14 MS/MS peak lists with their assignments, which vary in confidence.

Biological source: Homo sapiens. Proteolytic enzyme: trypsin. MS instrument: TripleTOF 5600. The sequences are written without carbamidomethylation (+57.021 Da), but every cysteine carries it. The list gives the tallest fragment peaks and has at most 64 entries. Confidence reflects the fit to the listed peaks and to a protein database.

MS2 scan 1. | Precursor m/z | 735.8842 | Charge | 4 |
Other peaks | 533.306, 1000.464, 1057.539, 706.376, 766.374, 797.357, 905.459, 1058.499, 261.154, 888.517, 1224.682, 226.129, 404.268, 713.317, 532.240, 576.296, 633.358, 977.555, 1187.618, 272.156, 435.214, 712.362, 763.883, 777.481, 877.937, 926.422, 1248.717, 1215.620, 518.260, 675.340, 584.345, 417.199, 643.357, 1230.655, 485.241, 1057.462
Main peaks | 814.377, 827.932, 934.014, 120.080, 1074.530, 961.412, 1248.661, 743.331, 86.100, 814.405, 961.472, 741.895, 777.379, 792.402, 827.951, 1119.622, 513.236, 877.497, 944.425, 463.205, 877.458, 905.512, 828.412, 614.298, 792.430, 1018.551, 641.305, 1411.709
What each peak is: 404.268 y3, 533.306 y4, 777.379 y6, 905.459 y7, 1018.551 y8, 1119.622 y9, 1248.661 y10, 1411.709 y11, 706.376 y11++, 741.895 y12++, 792.402 y13++, 827.932 y14++, 877.458 y15++, 934.014 y16++, 485.241 b5, 743.331 b7, 814.377 b8, 961.412 b9, 1074.530 b10, 1187.618 b11, 1230.655 y10-H2O, 944.425 b9-NH3, 513.236 int(PQSAE), 86.100 immonium L/I, 120.080 immonium F
Peptide: TPQSAEEAFLLVATAYETLKDEETRK 99%
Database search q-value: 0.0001
Measured neutral mass: 2939.508 Da

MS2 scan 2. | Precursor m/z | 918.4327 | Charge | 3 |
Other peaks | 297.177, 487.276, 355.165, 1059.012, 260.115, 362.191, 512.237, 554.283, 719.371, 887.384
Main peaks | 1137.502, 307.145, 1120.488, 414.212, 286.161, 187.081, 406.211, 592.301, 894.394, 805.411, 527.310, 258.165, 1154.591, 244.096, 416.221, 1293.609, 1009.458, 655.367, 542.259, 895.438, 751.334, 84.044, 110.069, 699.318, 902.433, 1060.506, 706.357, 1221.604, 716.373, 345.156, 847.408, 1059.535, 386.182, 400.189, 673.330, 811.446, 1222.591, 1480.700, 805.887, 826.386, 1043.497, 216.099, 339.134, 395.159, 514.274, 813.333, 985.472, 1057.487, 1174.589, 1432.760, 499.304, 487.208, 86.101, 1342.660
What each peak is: 307.145 y2, 592.301 y4, 1137.502 y9, 1293.609 y11, 847.408 y15++, 286.161 b2, 527.310 b4, 655.367 b5, 902.433 b7, 1060.506 b9, 1120.488 y9-NH3, 258.165 a2, 244.096 int(GEG), 400.189 int(GVQD)
Peptide: VWQIQSCSALTGEGVQDGMNWVCK 90%
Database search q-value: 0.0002
Measured neutral mass: 2752.276 Da

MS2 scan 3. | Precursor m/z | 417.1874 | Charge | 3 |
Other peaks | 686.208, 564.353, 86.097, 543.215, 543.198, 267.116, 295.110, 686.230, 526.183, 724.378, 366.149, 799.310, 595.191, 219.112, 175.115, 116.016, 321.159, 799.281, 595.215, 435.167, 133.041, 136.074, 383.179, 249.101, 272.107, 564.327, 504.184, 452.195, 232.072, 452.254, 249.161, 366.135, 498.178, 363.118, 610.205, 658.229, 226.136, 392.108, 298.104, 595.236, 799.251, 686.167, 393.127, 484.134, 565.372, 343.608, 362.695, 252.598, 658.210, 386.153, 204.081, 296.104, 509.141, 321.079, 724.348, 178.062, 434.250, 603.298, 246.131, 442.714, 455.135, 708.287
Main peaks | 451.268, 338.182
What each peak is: 338.182 y2, 451.268 y3, 226.136 y3++, 564.353 y4, 724.378 y5, 362.695 y5++, 442.714 y6++, 295.110 b2, 366.149 b3, 526.183 b4, 686.208 b5, 799.281 b6, 321.159 y2-NH3, 267.116 a2, 658.210 a5, 363.118 int(MAC), 392.108 int(ACC), 86.097 immonium L/I, 136.074 immonium Y
Peptide: YMACCLLYR 99%
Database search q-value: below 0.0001
Measured neutral mass: 1248.540 Da

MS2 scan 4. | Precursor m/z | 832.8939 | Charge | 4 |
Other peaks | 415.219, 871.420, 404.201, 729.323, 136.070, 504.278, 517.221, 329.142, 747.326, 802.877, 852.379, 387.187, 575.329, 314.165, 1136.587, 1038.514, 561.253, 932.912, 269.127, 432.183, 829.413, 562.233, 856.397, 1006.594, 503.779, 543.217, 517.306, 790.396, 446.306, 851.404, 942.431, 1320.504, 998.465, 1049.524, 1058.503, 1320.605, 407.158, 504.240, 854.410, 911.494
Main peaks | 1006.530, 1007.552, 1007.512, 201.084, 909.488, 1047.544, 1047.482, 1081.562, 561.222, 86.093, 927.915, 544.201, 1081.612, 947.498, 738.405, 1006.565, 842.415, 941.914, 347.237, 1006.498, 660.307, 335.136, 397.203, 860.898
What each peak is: 446.306 y4, 575.329 y5, 738.405 y6, 1006.530 y9, 201.084 b2, 415.219 b4, 998.465 y18-H2O++, 397.203 b4-H2O, 729.323 b13-H2O++, 932.912 b17-NH3++
Peptide: AEITFDDHKNGSCGVSYIAQEPGNYEVSIK 60% or another sequence or form 40%
Measured neutral mass: 3327.546 Da

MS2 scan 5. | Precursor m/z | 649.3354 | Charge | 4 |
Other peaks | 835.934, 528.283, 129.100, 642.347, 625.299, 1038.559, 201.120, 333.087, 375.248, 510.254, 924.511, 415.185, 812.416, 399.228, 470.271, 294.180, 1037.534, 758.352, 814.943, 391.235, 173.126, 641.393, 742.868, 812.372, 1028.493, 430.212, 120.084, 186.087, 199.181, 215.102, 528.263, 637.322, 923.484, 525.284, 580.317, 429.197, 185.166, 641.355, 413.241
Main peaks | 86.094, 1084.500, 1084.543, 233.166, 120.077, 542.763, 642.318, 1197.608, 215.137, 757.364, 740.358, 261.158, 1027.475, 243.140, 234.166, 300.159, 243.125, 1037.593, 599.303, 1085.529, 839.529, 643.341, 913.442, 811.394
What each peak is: 642.318 y5, 913.442 y8, 1027.475 y10, 1084.500 y11, 599.303 y12++, 742.868 y15++, 528.263 b5, 641.355 b6, 1197.608 b12, 625.299 y5-NH3, 510.254 b5-H2O, 215.137 a2, 300.159 int(DAI), 333.087 int(DGC), 399.228 int(VDAI), 415.185 int(EVDA), 86.094 immonium L/I
Peptide: LEVDAIVNAANSSLLGGGGVDGCIHR 90%
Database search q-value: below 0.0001
Measured neutral mass: 2593.312 Da

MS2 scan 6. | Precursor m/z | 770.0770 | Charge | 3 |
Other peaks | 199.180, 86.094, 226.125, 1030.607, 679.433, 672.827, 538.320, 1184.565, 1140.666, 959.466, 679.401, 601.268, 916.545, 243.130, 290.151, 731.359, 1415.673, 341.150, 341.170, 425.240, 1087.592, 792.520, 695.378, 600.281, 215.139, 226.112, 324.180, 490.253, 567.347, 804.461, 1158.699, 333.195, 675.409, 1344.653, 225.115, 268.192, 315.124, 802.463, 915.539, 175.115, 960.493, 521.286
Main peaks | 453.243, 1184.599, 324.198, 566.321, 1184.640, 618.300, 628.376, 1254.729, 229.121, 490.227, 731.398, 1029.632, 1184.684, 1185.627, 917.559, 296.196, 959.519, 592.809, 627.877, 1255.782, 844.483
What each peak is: 290.151 y2, 490.227 y4, 618.300 y5, 731.359 y6, 959.466 y8, 1184.599 y10, 592.809 y10++, 1344.653 y11, 672.827 y11++, 1415.673 y12, 324.198 b3, 453.243 b4, 566.321 b5, 679.401 b6, 600.281 y5-H2O, 601.268 y5-NH3, 296.196 a3, 425.240 a4, 341.150 int(PQD), 695.378 int(PQDLIQ), 86.094 immonium L/I
Peptide: [Gln->pyro-Glu]-QLVEIILTACPQDLIQAEDR 99%
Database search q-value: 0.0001
Measured neutral mass: 2307.209 Da

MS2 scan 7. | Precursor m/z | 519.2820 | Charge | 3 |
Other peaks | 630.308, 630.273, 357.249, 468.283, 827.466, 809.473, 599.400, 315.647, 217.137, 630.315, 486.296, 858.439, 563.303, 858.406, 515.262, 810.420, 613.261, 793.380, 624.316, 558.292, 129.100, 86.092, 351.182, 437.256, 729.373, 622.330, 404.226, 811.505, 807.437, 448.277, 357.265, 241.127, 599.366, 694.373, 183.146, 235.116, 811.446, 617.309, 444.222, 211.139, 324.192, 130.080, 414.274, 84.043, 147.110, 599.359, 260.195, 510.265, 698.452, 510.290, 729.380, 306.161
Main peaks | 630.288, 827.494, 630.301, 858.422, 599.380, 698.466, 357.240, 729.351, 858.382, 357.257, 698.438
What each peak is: 260.195 y2, 357.249 y3, 486.296 y4, 599.380 y5, 698.438 y6, 827.494 y7, 515.262 b4, 630.288 b5, 315.647 b5++, 729.351 b6, 858.406 b7, 468.283 y4-H2O, 809.473 y7-H2O, 241.127 b2-NH3, 613.261 b5-NH3
Peptide: TREQDVEVLEPLK 99%
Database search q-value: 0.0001
Measured neutral mass: 1554.824 Da

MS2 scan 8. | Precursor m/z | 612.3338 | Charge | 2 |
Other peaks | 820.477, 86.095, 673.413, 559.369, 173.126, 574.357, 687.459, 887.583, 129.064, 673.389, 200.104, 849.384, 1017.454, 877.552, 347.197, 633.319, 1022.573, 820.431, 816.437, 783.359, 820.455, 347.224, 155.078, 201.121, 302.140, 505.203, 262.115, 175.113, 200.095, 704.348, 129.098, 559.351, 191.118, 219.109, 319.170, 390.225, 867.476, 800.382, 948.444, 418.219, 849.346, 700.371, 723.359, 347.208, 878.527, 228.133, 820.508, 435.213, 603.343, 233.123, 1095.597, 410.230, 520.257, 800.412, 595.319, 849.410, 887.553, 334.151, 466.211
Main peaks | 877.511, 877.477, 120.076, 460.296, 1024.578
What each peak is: 347.208 y3, 460.296 y4, 559.351 y5, 673.389 y6, 820.477 y7, 877.477 y8, 1024.578 y9, 1095.597 y10, 129.064 b2, 200.104 b3, 466.211 int(FGFN), 86.095 immonium L/I
Peptide: GAAFGFNVIATR 99%
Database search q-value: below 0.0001
Measured neutral mass: 1222.653 Da

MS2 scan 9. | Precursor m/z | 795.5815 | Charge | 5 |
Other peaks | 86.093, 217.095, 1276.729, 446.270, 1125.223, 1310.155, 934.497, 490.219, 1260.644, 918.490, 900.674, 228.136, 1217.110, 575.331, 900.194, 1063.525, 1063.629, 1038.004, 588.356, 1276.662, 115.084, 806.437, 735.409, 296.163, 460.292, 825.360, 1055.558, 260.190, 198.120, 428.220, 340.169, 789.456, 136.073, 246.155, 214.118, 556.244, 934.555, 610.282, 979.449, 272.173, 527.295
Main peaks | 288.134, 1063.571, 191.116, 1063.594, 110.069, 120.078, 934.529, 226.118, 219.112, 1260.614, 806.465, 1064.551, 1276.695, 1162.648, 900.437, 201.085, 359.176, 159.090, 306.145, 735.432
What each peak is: 446.270 y3, 789.456 y6, 918.490 y7, 1055.558 y8, 1260.614 y22++, 219.112 b2, 306.145 b3, 288.134 b3-H2O, 359.176 b4-H2O, 191.116 a2, 110.069 immonium H, 120.078 immonium F, 136.073 immonium Y, 159.090 immonium W
Peptide: AFSAPQNSESQAHVSGGGDDSSRPTVWYHETLEWLK 60% or another sequence or form 40%
Measured neutral mass: 3972.871 Da

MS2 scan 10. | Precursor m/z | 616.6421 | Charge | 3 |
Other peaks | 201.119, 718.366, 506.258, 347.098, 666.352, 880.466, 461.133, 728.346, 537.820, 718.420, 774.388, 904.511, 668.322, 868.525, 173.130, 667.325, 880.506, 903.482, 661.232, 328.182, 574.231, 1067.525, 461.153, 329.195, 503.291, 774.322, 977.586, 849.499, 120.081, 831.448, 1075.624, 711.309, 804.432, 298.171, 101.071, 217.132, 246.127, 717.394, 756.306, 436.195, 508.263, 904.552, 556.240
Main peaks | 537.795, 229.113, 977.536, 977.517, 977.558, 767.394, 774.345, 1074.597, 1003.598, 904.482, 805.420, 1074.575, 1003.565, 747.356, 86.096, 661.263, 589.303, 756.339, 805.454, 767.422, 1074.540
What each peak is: 503.291 y4, 666.352 y5, 767.394 y6, 880.466 y7, 977.536 y8, 1074.575 y9, 537.795 y9++, 661.263 b6, 774.345 b7, 756.339 b7-H2O, 173.130 a2, 86.096 immonium L/I, 101.071 immonium Q
Peptide: TVCGENLPPLTYDQLK 90%
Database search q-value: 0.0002
Measured neutral mass: 1846.904 Da

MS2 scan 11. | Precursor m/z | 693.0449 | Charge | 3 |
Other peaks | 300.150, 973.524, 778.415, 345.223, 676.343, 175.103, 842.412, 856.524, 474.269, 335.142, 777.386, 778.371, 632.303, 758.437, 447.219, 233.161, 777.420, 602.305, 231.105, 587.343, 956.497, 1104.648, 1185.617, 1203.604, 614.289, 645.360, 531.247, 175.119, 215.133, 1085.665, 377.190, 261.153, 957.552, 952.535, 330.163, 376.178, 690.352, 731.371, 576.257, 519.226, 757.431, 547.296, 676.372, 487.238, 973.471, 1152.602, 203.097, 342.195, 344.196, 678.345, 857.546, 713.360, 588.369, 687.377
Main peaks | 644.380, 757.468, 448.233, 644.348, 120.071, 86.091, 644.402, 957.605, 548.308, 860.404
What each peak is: 175.119 y1, 345.223 y3, 474.269 y4, 587.343 y5, 644.380 y6, 757.468 y7, 856.524 y8, 1104.648 y10, 731.371 b7, 860.404 b8, 973.471 b9, 614.289 b6-H2O, 713.360 b7-H2O, 1203.604 b11-H2O, 687.377 precursor-NH3+++
Peptide: TTSNDIVEIFTVLGIEAVR 99%
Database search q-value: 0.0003
Measured neutral mass: 2076.113 Da

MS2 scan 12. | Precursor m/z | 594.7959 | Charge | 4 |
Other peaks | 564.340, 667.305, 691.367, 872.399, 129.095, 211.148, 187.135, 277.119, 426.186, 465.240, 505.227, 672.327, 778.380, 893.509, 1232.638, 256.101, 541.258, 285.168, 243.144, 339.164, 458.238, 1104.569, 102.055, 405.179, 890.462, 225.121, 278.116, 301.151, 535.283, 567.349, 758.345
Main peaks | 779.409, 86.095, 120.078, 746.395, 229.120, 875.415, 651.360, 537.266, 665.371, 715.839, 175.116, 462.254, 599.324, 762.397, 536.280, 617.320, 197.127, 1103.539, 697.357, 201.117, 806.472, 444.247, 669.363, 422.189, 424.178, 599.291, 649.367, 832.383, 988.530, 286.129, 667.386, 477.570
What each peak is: 175.116 y1, 462.254 y4, 875.415 y7, 1103.539 y9, 667.305 y11++, 715.839 y12++, 477.570 y12+++, 229.120 b2, 86.095 immonium L/I, 102.055 immonium E, 120.078 immonium F
Peptide: LDLFEISQPTEDLEFHGVMR 90%
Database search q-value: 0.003
Measured neutral mass: 2375.154 Da

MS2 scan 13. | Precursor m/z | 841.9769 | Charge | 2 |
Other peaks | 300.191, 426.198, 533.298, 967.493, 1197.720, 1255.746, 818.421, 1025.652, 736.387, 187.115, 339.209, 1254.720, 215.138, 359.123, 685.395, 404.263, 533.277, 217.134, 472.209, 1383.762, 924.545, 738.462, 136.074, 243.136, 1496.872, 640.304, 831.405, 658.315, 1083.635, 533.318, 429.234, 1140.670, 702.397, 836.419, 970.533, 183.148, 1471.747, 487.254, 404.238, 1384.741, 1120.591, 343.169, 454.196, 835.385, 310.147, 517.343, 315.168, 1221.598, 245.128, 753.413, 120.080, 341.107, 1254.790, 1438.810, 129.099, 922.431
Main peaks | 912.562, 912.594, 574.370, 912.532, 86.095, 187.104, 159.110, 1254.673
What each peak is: 517.343 y5, 574.370 y6, 912.562 y9, 1025.652 y10, 1140.670 y11, 1197.720 y12, 1254.720 y13, 1383.762 y14, 1496.872 y15, 187.104 b2, 300.191 b3, 429.234 b4, 658.315 b7, 685.395 y7-NH3, 640.304 b7-H2O, 159.110 a2, 315.168 int(GLSG), 359.123 int(EGGD), 86.095 immonium L/I
Peptide: SVLEGGDIPLQGLSGLK 90%
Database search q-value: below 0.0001
Measured neutral mass: 1681.939 Da

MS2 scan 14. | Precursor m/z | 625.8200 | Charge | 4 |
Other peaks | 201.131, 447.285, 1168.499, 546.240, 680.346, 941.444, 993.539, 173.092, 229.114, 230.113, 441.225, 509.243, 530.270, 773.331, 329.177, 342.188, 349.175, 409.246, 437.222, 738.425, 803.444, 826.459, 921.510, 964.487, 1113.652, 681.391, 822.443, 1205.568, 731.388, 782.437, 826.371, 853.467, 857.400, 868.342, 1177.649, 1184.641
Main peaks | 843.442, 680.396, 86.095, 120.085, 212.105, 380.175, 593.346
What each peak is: 593.346 y4, 843.442 y6, 1184.641 y9, 173.092 b2, 230.113 b3, 773.331 b8, 212.105 b3-H2O, 826.371 b9-H2O, 86.095 immonium L/I
Peptide: ATGATQQDANASSLLDIYSFWLK 90%
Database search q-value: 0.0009
Measured neutral mass: 2499.251 Da